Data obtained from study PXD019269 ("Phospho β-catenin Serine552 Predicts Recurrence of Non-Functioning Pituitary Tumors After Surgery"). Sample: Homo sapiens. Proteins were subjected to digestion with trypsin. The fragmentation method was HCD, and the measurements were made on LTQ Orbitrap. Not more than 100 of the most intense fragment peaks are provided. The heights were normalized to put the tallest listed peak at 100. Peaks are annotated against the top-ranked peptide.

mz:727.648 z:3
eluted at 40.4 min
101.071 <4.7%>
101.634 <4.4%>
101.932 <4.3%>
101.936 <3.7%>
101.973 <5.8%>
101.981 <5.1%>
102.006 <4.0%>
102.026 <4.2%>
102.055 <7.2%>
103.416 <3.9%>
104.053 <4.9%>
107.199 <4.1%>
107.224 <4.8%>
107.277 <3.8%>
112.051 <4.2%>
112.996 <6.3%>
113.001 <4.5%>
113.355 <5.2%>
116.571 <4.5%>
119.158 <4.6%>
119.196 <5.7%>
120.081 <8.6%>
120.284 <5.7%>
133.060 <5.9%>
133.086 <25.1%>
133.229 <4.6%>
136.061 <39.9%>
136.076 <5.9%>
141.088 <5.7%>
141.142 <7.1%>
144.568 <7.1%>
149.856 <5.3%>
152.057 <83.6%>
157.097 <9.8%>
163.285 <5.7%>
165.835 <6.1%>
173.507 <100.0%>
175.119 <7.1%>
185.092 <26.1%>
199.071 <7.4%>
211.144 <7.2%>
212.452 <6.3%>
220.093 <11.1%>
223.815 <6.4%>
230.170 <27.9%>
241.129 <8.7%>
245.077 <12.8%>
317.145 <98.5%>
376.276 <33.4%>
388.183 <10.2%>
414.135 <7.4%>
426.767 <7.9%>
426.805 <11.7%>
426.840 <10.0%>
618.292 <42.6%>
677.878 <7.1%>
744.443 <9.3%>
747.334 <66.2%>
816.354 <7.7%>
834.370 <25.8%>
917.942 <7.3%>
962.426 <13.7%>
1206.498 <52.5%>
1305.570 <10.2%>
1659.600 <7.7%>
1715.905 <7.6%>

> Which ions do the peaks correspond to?
133.060 is y1 +N, 220.093 is y2 +S, 317.145 is y3 +P, 388.183 is y4 +A, 618.292 is b4, 747.334 is b5 +E, 834.370 is b6 +S, 962.426 is b7 +Q, 1206.498 is b9 +ED, 1305.570 is b10 +V, 816.354 is b6-H2O, 101.071 is imm. Q, 102.055 is imm. E, 104.053 is imm. M, 230.170 is intact tag

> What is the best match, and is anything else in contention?
  [TMT6plex]-SGEDESQEDVLMDEAPSN [near certain, 99%]

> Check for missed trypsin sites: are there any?
No missed cleavages.

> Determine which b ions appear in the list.
b4, b5, b6, b7, b9 and b10.

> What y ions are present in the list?
y1, y2, y3 and y4.